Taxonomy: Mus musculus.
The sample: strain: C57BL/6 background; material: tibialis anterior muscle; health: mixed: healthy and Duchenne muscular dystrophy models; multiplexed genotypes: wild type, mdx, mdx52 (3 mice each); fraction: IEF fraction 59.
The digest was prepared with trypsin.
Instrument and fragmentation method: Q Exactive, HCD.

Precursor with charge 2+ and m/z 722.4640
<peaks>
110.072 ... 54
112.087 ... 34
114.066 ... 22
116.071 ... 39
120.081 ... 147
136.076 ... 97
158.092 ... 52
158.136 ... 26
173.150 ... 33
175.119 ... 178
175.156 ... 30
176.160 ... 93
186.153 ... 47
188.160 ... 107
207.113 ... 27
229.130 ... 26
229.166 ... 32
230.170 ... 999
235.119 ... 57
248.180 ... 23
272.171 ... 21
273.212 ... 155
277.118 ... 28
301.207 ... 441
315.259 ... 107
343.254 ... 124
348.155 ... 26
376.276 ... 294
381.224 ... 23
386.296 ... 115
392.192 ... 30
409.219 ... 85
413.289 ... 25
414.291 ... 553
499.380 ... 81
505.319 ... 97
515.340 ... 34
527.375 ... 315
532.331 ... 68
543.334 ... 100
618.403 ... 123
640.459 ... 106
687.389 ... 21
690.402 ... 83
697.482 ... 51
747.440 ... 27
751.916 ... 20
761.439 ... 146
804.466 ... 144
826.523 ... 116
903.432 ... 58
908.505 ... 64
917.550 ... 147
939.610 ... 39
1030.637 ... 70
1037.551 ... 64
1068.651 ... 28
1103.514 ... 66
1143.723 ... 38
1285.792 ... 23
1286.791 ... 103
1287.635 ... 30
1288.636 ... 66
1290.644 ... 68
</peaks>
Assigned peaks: 230.17 intact tag, 273.21 a1, 301.21 b1, 376.28 y1, 386.30 a2, 414.29 b2, 499.38 a3, 505.32 y2, 527.38 b3, 618.40 y3, 640.46 b4, 697.48 b5, 747.44 y4, 804.47 y5, 826.52 b6, 917.55 y6, 939.61 b7, 1030.64 y7, 1068.65 b8, 1143.72 y8
Best candidate: (tmt)-ALILGELEK(tmt) (prob. 99%)
Modified residues: a TMT 6/10/11-plex tag on the N-terminus and a TMT 6/10/11-plex tag on K9
Calculated monoisotopic mass: 1442.9114 Da
Matched intensity: 60%
Source protein: Out at first protein homolog (Oaf, Q8QZR4)
Stretches of unproven order: none
Likely co-fragmented peptide: (tmt)-IAEFAFEYAR/2 at m/z 723.39, with 175.12 y1, 409.22 y3, 543.33 b3, 690.40 b4, 761.44 b5, 903.43 y7, 908.51 b6, 1037.55 b7, 1103.51 y9